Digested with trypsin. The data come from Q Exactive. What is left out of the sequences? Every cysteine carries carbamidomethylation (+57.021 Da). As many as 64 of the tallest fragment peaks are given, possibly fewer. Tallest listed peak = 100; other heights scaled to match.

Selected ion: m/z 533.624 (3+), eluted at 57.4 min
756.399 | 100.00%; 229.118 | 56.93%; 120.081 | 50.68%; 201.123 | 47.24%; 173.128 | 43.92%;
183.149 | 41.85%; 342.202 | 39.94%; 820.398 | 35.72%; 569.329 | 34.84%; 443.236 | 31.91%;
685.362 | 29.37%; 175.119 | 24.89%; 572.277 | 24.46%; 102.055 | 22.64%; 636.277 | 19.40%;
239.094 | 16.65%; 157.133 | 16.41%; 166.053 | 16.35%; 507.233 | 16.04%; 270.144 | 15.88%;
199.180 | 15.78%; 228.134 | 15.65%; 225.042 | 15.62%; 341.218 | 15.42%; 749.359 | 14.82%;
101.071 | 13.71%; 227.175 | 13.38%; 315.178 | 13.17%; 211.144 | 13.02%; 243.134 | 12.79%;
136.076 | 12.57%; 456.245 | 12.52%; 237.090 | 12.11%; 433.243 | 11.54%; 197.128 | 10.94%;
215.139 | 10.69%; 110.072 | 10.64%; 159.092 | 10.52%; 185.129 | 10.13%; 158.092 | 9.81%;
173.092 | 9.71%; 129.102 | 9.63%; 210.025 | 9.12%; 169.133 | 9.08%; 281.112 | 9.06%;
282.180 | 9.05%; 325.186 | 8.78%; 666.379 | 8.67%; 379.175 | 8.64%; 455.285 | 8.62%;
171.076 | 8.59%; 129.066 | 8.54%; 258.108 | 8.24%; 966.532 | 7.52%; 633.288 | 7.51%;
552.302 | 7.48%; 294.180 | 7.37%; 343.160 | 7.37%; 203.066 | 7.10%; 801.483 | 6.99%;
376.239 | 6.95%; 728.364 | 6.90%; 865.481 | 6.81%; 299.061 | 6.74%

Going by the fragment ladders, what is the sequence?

The precursor ion at m/z 533.624 carries charge 3+, so its neutral mass is 1597.850 Da.

y ladder from the C-terminus, baseline water + proton = 19.018:
y1 175.119: +156.101 = R
y3 379.175: +204.056 = a gap consistent with G + M(+15.99)
y4 507.233: +128.058 = Q
y5 636.277: +129.044 = E
y6 749.359: +113.082 = L/I
y7 820.398: +71.039 = A
From the final y ion to the whole peptide (MH+): 778.46 = a gap, left open

From the N-terminus, the b series, with one proton (1.007) as its origin:
b2 229.118: +228.111 = a gap consistent with D + L/I, or E + V, or M + P
b3 342.202: +113.084 = L/I
b4 455.285: +113.083 = L/I
b5 569.329: +114.044 = N
b6 666.379: +97.050 = P

Given the precursor mass, the b ion at 666.379 and the y ion at 820.398 break bonds that are 113.09 apart: L/I

Sequence with mass gaps: (228.111 Da)LLNPLALEQ(204.056 Da)R. Leu and Ile weigh the same, so both are written L.

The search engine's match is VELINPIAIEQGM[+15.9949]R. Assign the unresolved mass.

VE weighs 228.111, for the gap of 228.111.
GM[+15.9949] weighs 204.057, for the gap of 204.056.
The whole peptide comes to 1597.850 Da, against 1597.850 measured.

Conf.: 0.99
Ion assignments:
* 175.119 = y1
* 379.175 = y3
* 507.233 = y4
* 636.277 = y5
* 749.359 = y6
* 820.398 = y7
* 229.118 = b2
* 342.202 = b3
* 455.285 = b4
* 569.329 = b5
* 666.379 = b6
* 158.092 = y1-NH3
* 315.178 = y3-CH4SO
* 443.236 = y4-CH4SO
* 572.277 = y5-CH4SO
* 685.362 = y6-CH4SO
* 756.399 = y7-CH4SO
* 966.532 = y9-CH4SO
* 552.302 = b5-NH3
* 201.123 = a2
* 282.180 = int(PIA)
* 325.186 = int(INP)
* 341.218 = int(LIN)
* 101.071 = imm Q
* 102.055 = imm E